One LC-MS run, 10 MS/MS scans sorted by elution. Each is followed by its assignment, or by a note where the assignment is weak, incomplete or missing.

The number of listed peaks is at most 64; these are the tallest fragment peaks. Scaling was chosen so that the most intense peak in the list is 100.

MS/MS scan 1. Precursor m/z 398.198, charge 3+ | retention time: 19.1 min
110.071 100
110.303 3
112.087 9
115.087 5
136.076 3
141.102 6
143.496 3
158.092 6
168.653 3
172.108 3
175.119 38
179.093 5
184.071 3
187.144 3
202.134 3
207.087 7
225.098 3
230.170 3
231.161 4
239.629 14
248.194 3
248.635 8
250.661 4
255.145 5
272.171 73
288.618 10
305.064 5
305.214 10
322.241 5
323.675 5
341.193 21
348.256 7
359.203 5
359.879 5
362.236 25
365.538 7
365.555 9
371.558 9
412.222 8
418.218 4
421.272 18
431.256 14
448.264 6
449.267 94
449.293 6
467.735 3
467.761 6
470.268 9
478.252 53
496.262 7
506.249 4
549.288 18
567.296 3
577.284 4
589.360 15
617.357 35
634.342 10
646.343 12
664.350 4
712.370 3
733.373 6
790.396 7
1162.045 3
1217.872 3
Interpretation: [TMTpro]-GSPAHS[Phospho]PR
Confidence in the match: very strong, 99%
Other contenders: nothing close
Modifications: a TMTpro tag on the N-terminus and phosphorylation on S6
Matched peaks: 110.07 is imm H; 449.27 is b2+; 272.17 is y2+; 478.25 is y4-H3PO4+; 175.12 is y1+; 617.36 is b4+; 362.24 is b1+; 341.19 is y3-H3PO4+; 421.27 is a2+; 549.29 is y5-H3PO4+; 589.36 is a4+; 239.63 is y4-H3PO4++; 431.26 is b2-H2O+; 646.34 is y6-H3PO4+; 305.21 is cleaved tag; 288.62 is y4++; 112.09 is imm R-NH3; 412.22 is b6-H3PO4++; 365.54 is precursor-H3PO4+++; 733.37 is y7-H3PO4+; 158.09 is y1-NH3+; 255.15 is y2-NH3+; 323.68 is y6-H3PO4++; 305.06 is internal-HS[Phospho]

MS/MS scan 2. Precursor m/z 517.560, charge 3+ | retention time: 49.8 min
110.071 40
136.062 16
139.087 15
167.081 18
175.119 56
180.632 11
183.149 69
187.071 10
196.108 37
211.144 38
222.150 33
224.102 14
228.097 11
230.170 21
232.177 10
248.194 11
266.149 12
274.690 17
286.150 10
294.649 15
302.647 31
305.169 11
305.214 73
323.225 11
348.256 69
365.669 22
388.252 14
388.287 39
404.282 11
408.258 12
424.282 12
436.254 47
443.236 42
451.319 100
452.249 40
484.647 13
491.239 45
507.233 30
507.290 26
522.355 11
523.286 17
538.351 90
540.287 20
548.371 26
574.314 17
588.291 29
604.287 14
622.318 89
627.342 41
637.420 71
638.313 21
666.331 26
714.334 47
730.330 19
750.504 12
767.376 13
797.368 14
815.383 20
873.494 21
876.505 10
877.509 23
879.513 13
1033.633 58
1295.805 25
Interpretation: [TMTpro]-MADTGS[Phospho]PGM[Oxidation]QR
Confidence in the match: strong, 95%
Other contenders: nothing close
Modifications: a TMTpro tag on the N-terminus, phosphorylation on S6 and oxidation on M9
Matched peaks: 622.32 is b3+; 305.21 is cleaved tag; 175.12 is y1+; 436.25 is b1+; 443.24 is y4-CH4SO+; 302.65 is y5++; 507.23 is y4+; 507.29 is b2+; 365.67 is y7-H3PO4++; 540.29 is y5-CH4SO+; 730.33 is y7-H3PO4+; 604.29 is y5+; 408.26 is a1+; 286.15 is y2-NH3+

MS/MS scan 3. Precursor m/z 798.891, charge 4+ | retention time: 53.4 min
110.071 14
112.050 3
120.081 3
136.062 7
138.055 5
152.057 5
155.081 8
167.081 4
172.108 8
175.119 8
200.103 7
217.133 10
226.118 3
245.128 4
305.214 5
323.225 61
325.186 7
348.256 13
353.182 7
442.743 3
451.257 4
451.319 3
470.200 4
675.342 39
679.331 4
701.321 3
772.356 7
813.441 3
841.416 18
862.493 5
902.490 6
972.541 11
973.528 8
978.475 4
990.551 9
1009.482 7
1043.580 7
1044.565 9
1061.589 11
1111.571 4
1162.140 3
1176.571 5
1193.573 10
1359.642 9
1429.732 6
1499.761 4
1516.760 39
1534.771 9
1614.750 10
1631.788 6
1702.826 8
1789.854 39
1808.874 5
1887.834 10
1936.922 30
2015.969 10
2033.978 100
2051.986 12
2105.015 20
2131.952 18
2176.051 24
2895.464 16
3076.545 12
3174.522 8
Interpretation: [TMTpro]-QAGLSSAAAPFSADSPRPTHPS[Phospho]PQSSTR
Confidence in the match: very strong, 99%
Other contenders: nothing close
Modifications: a TMTpro tag on the N-terminus and phosphorylation on S22
Matched peaks: 2033.98 is y19-H3PO4+; 1789.85 is y17-H3PO4+; 1516.76 is y14-H3PO4+; 675.34 is y6+; 1936.92 is y18-H3PO4+; 2176.05 is y21-H3PO4+; 2105.02 is y20-H3PO4+; 2131.95 is y19+; 841.42 is y8-H3PO4+; 110.07 is imm H; 1061.59 is b9+; 972.54 is b8-H2O+; 1614.75 is y14+; 1887.83 is y17+; 217.13 is internal-PF-CO; 990.55 is b8+; 1044.57 is b9-NH3+; 175.12 is y1+; 1702.83 is y16-H3PO4+; 973.53 is b8-NH3+; 1043.58 is b9-H2O+; 1429.73 is y13-H3PO4+; 1631.79 is y15-H3PO4+; 902.49 is b7-NH3+; 1176.57 is y11-H3PO4+; 305.21 is cleaved tag; 470.20 is y8++; 978.48 is y9-H3PO4+; 245.13 is internal-PF; 120.08 is imm F; 226.12 is internal-PQ

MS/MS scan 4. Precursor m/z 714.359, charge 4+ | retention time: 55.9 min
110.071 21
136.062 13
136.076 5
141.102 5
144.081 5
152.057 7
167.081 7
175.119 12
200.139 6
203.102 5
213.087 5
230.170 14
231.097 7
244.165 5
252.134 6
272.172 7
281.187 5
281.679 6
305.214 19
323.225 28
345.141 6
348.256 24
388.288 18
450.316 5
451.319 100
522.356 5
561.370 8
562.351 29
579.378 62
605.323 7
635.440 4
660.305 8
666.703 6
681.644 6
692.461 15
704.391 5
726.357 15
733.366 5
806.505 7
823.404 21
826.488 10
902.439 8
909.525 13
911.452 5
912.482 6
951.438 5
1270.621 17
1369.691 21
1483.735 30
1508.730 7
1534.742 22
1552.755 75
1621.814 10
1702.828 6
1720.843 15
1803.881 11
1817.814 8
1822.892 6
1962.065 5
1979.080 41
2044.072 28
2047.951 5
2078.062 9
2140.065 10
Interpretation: [TMTpro]-TPDHTSTPEVNS[Phospho]PATENLQK[TMTpro]
Confidence in the match: strong, 90%
Other contenders: [TMTpro]-TPDHTSTPEVNSPAT[Phospho]ENLQK[TMTpro], very weak, 5%
The doubt is over which residue is modified.
Modifications: a TMTpro tag on the N-terminus, phosphorylation on S12 and a TMTpro tag on K20
Matched peaks (first sequence): 451.32 is y1+; 1552.76 is b12-H3PO4+; 579.38 is y2+; 1483.74 is b11+; 562.35 is y2-NH3+; 1369.69 is b10+; 110.07 is imm H; 305.21 is cleaved tag; 1270.62 is b9+; 692.46 is y3+; 1720.84 is b14-H3PO4+; 561.37 is y2-H2O+; 231.10 is internal-TE; 806.51 is y4+; 345.14 is internal-TEN; 281.68 is y2-NH3++; 203.10 is internal-TE-CO; 733.37 is b11-H2O++; 951.44 is b15-H2O++; 911.45 is b15-H3PO4++; 213.09 is internal-PD

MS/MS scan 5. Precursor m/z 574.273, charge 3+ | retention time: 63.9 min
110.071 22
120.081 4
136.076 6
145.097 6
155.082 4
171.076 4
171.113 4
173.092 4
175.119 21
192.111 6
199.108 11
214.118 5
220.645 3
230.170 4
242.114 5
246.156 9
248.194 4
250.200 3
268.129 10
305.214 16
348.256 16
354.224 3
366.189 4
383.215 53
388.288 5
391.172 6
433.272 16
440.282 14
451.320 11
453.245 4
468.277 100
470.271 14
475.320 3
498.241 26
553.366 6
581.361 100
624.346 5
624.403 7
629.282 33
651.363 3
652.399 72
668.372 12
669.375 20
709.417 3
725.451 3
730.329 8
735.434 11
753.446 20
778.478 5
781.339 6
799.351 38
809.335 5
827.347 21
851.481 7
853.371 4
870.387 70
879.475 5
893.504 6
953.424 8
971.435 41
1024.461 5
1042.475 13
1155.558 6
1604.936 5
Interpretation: [TMTpro]-YLATAS[Phospho]TMDHAR
Confidence in the match: very strong, 98%
Other contenders: nothing close
Modifications: a TMTpro tag on the N-terminus and phosphorylation on S6
Matched peaks: 468.28 is b1+; 581.36 is b2+; 652.40 is b3+; 870.39 is y8-H3PO4+; 383.22 is y3+; 971.44 is y9-H3PO4+; 799.35 is y7-H3PO4+; 629.28 is y5+; 498.24 is y4+; 110.07 is imm H; 175.12 is y1+; 753.45 is b4+; 305.21 is cleaved tag; 440.28 is a1+; 1042.48 is y10-H3PO4+; 735.43 is b4-H2O+; 246.16 is y2+; 730.33 is y6+; 624.40 is a3+; 1155.56 is y11-H3PO4+; 553.37 is a2+; 136.08 is imm Y; 893.50 is b6-H3PO4+; 145.10 is internal-AT-CO; 192.11 is y3++; 155.08 is internal-AT-H2O; 173.09 is internal-AT; 366.19 is y3-NH3+; 725.45 is a4+

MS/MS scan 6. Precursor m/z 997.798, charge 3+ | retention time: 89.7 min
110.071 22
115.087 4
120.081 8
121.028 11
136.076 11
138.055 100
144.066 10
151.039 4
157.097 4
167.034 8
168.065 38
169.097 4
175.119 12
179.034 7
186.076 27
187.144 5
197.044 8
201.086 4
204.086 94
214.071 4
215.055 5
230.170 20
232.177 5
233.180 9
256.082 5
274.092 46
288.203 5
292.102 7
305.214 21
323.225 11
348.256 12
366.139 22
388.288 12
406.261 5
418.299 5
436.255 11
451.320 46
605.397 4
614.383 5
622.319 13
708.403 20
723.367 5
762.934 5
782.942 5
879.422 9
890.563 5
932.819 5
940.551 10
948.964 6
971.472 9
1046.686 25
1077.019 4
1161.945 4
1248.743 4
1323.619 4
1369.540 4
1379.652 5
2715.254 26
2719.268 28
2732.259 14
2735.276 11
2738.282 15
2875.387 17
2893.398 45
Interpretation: [TMTpro]-MADTS[Phospho]SMDEDFESDYK[TMTpro]K[TMTpro]
Confidence in the match: weak, 55%
Other contenders: [TMTpro]-MADTSS[Phospho]MDEDFESDYK[TMTpro]K[TMTpro], weak, 40%
The doubt is over which residue is modified.
Matched peaks (first sequence): 451.32 is y1+; 1046.69 is y3+; 305.21 is cleaved tag; 622.32 is b3+; 136.08 is imm Y; 436.26 is b1+; 879.42 is b6-H3PO4+; 120.08 is imm F; 762.93 is y7++; 723.37 is b4+; 1248.74 is y5+

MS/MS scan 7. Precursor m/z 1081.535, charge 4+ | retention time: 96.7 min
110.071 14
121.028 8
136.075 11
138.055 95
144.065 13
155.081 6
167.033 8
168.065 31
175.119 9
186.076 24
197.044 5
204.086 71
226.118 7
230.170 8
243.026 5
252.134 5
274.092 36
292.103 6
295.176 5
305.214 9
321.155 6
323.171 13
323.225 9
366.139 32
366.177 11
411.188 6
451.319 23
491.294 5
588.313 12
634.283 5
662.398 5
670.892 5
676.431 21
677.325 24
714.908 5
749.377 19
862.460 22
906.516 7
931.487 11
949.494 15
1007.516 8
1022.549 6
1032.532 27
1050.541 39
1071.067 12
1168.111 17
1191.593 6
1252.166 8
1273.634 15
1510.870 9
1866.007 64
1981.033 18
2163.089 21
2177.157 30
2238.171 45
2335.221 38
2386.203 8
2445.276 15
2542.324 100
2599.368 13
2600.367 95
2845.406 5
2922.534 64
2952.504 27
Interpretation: [TMTpro]-WEEISTPGS[Phospho]PPDTPPGNPVDPEEGK[TMTpro]DTEPQK[TMTpro]
Confidence in the match: strong, 85%
Other contenders: [TMTpro]-WEEISTPGSPPDT[Phospho]PPGNPVDPEEGK[TMTpro]DTEPQK[TMTpro], very weak, 15%
The doubt is over which residue is modified.
Modifications: a TMTpro tag on the N-terminus, phosphorylation on S9, a TMTpro tag on K25 and a TMTpro tag on K31
Matched peaks (first sequence): 2542.32 is y18+; 1866.01 is y11+; 1050.54 is b6+; 2177.16 is y14+; 2952.50 is y22+; 1032.53 is b6-H2O+; 451.32 is y1+; 862.46 is b4+; 676.43 is y3+; 749.38 is b3+; 1981.03 is y12+; 949.49 is b5+; 2445.28 is y17+; 1273.63 is b9-H3PO4+; 366.18 is internal-PPGN; 931.49 is b5-H2O+; 1510.87 is y8+; 305.21 is cleaved tag; 906.52 is y5+; 1022.55 is a6+; 411.19 is internal-PPDT; 252.13 is internal-PPG; 491.29 is b1+

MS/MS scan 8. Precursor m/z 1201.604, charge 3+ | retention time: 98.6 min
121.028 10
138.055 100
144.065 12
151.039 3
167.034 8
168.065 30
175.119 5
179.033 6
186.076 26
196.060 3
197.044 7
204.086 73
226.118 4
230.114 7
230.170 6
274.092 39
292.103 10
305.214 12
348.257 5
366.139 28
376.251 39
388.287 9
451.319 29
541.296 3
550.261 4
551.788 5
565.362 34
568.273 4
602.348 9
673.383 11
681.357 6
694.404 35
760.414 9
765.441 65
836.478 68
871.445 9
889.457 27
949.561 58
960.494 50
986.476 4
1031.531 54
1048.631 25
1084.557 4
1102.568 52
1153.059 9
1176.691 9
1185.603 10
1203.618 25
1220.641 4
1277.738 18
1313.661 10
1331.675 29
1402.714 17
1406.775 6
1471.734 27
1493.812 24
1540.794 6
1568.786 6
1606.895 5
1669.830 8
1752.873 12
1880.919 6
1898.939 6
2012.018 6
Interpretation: [TMTpro]-APEASEAAATQAS[Phospho]PTTQLSETQVLAAENK[TMTpro]
Confidence in the match: strong, 95%
Other contenders: nothing close
Modifications: a TMTpro tag on the N-terminus, phosphorylation on S13 and a TMTpro tag on K29
Matched peaks: 836.48 is y5+; 765.44 is y4+; 949.56 is y6+; 1031.53 is b8+; 1102.57 is b9+; 960.49 is b7+; 376.25 is b1+; 694.40 is y3+; 565.36 is y2+; 451.32 is y1+; 1331.68 is b11+; 1471.73 is b13-H3PO4+; 889.46 is b6+; 1048.63 is y7+; 1203.62 is b10+; 1493.81 is y11+; 1277.74 is y9+; 1402.71 is b12+; 305.21 is cleaved tag; 673.38 is b4+; 1185.60 is b10-H2O+; 1313.66 is b11-H2O+; 871.45 is b6-H2O+; 1176.69 is y8+; 602.35 is b3+; 760.41 is b5+; 1669.83 is b15-H3PO4+; 230.11 is internal-TQ; 1406.78 is y10+; 2012.02 is b18-H3PO4+; 1568.79 is b14-H3PO4+; 1898.94 is b17-H3PO4+; 348.26 is a1+; 1606.90 is y12+; 1084.56 is b9-H2O+; 541.30 is internal-PTTQL

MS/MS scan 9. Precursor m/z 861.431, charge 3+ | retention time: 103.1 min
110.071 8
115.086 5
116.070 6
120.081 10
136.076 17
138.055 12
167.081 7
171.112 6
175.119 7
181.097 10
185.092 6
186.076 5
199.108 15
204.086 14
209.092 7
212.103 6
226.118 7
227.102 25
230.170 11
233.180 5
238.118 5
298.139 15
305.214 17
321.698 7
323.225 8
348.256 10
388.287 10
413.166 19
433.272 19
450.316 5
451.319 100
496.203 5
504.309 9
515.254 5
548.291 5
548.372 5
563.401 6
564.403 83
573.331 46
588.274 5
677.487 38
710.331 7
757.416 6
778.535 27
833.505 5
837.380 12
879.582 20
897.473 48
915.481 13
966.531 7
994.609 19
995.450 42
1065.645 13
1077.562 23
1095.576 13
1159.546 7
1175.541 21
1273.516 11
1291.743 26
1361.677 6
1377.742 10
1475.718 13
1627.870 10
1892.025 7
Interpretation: [TMTpro]-QAS[Phospho]PSGTPT[Phospho]PEADTTLLK[TMTpro]
Confidence in the match: weak, 60%
Other contenders: [TMTpro]-QAS[Phospho]PSGT[Phospho]PTPEADTTLLK[TMTpro], very weak, 35%
The doubt is over which residue is modified.
Matched peaks (first sequence): 451.32 is y1+; 564.40 is y2+; 573.33 is b3-H3PO4+; 995.45 is b7-H2O+; 677.49 is y3+; 778.54 is y4+; 1291.74 is y9+; 227.10 is internal-PE; 879.58 is y5+; 413.17 is internal-PEAD; 433.27 is b1+; 994.61 is y6+; 305.21 is cleaved tag; 199.11 is internal-TP; 298.14 is internal-PEA; 915.48 is b7-H3PO4+; 1065.65 is y7+; 837.38 is b5-H2O+; 1273.52 is b9-H2O+; 181.10 is internal-TP-H2O; 504.31 is b2+; 167.08 is internal-PS-H2O; 209.09 is internal-PE-H2O; 185.09 is internal-PS; 171.11 is internal-TP-CO; 757.42 is b5-H3PO4+

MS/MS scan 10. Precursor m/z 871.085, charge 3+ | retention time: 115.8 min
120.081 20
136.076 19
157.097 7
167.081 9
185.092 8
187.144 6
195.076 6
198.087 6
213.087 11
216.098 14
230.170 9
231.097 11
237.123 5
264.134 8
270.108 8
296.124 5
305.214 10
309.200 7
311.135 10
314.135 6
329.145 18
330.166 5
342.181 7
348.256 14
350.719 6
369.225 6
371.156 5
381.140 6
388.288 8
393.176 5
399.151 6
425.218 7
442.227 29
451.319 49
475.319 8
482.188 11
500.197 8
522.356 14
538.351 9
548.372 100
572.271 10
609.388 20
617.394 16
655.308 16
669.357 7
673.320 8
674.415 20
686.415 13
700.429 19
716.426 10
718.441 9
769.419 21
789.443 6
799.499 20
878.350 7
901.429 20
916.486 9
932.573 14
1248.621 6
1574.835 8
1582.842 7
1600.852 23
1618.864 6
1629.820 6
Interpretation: [Acetyl]-ASQLQVFS[Phospho]PPSVSSSAFC[Carbamidomethyl]SAK[TMTpro]
Confidence in the match: moderate, 70%
Other contenders: [Acetyl]-ASQLQVFSPPS[Phospho]VSSSAFC[Carbamidomethyl]SAK[TMTpro], very weak, 15%
The doubt is over which residue is modified.
Matched peaks (first sequence): 451.32 is y1+; 442.23 is b4+; 769.42 is y4+; 609.39 is y3+; 120.08 is imm F; 329.15 is b3+; 522.36 is y2+; 311.14 is b3-H2O+; 305.21 is cleaved tag; 916.49 is y5+; 669.36 is b6+; 1248.62 is y9+; 393.18 is internal-SSAF

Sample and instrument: Species sampled: Rattus norvegicus. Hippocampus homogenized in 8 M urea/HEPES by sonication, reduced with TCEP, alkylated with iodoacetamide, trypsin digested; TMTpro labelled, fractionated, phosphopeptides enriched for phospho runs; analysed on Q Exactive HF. The peptides result from digestion with trypsin. Instrument of acquisition: Q Exactive HF.